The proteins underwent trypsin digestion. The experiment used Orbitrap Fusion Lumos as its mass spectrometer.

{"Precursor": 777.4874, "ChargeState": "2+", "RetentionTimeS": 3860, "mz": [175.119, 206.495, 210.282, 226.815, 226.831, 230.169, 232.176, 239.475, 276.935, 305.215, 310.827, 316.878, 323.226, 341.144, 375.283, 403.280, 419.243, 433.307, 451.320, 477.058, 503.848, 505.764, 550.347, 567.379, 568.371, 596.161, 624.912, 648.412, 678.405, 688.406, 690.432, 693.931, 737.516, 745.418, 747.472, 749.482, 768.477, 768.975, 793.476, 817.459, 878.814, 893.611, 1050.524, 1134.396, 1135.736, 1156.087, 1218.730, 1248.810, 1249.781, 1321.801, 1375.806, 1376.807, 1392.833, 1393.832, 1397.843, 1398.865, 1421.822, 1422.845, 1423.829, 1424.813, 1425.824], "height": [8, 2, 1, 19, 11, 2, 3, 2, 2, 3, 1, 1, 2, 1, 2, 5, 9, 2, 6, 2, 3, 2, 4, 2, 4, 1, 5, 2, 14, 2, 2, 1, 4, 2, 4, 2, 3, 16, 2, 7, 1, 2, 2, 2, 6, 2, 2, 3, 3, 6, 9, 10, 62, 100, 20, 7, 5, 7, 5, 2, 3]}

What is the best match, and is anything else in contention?
(tmtpro)-K(tmtpro)GVIELMR
Conf.: 0.95

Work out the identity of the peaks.
- y1+ +R, 175.119
- y3+ +LM, 419.243
- y7+, 817.459
- b1+ +(tmtpro)-K(tmtpro), 737.516
- b3+ +GV, 893.611
- b4++ +I, 503.848
- b5+ +E, 1135.736
- b5++, 568.371
- b6+ +L, 1248.810
- b6++, 624.912
- b7++ +M, 690.432
- precursor-H2O++, 768.477
- precursor-NH3++, 768.975
- whole tag, 305.215

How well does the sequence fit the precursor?
Against the calculated m/z of 777.4883, the error is -1.1 ppm.